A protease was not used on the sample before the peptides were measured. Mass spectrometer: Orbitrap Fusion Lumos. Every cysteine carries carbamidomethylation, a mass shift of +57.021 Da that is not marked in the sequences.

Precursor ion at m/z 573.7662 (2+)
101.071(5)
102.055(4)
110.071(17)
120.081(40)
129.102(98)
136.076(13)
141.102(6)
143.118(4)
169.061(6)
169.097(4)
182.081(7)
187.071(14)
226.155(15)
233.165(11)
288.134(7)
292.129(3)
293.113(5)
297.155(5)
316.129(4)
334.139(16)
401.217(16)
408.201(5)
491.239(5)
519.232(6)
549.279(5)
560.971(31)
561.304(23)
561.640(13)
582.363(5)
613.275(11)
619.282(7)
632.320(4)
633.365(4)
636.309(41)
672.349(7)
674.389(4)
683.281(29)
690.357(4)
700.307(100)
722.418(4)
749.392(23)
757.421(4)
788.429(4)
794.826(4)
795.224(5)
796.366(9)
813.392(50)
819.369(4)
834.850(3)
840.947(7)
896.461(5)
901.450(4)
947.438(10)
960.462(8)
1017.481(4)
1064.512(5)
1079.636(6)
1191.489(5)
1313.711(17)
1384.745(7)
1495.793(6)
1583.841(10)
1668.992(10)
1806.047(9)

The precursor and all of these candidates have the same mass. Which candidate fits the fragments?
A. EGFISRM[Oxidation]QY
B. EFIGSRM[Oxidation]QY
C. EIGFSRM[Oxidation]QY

A (EGFISRM[Oxidation]QY). Ion matches (b and y): 9 for A, 5 for B and 5 for C.

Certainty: very high, 99%
Peak identities: 700.307: y5, 813.392: y6, 636.309: y5-CH4SO, 120.081: F immonium, 683.281: y5-NH3, 749.392: y6-CH4SO, 334.139: b3, 187.071: b2, 136.076: Y immonium, 613.275: y4, 947.438: b8-H2O, 796.366: y6-NH3, 960.462: y7, 182.081: y1, 672.349: b6-H2O, 169.061: b2-H2O, 519.232: internal SRM[Oxidation]Q, 549.279: y4-CH4SO, 896.461: y7-CH4SO, 293.113: y2-NH3, 101.071: Q immonium, 316.129: b3-H2O, 102.055: a1, 1017.481: y8, 690.357: b6, 901.450: b8-CH4SO, 292.129: y2-H2O